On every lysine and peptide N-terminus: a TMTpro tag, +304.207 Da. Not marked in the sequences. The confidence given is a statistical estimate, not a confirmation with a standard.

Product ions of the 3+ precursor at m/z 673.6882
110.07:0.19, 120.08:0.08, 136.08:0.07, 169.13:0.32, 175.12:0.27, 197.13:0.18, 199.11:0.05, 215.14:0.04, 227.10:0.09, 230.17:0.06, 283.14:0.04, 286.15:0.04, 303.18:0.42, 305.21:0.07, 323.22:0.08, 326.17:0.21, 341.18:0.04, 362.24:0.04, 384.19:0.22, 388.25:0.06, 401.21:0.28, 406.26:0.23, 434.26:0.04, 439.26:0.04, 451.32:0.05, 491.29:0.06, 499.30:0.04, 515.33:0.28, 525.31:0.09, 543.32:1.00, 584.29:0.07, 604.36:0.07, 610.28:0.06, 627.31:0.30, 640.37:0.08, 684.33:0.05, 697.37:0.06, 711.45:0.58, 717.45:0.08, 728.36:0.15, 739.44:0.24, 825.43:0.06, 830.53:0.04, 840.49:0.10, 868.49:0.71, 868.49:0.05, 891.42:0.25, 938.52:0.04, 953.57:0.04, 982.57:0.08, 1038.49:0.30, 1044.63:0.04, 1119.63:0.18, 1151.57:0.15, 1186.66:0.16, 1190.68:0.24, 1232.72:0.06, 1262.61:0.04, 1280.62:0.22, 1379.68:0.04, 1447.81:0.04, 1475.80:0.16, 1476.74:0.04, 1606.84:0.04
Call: THPVEIFYTPEPER
Certainty: 0.99
Chemical formula: C87[13C]7H140N20[15N]2O27; Matched intensity: 74%; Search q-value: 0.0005; Protein: ATP-dependent RNA helicase DHX15 (DHX15, O43143); Position in protein: 316-329; Species: Homo sapiens; Measured neutral mass: 2018.043 Da
Assigned peaks: 110.07 -> immonium H, 120.08 -> immonium F, 136.08 -> immonium Y, 169.13 -> int(PV-28), 175.12 -> y1, 197.13 -> int(PV), 199.11 -> int(TP), 227.10 -> int(PE), 286.15 -> y2-18, 305.21 -> whole tag, 326.17 -> int(PVE), 384.19 -> y3-17, 401.21 -> y3, 406.26 -> b1, 439.26 -> int(PVEI), 491.29 -> b6^2, 515.33 -> a2, 525.31 -> b2-18, 543.32 -> b2, 610.28 -> y5-17, 627.31 -> y5, 640.37 -> b3, 711.45 -> a4, 728.36 -> y6, 739.44 -> b4, 840.49 -> a5, 868.49 -> b5, 891.42 -> y7, 1038.49 -> y8, 1151.57 -> y9, 1262.61 -> y10-18, 1280.62 -> y10, 1379.68 -> y11, 1476.74 -> y12

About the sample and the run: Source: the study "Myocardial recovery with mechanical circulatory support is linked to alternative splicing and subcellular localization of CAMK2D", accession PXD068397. Sample: Homo sapiens. Enzymatic digestion was performed using trypsin. Run on Q Exactive HF-X. Fragments with a clear isotope pattern were recalculated as singly charged ions.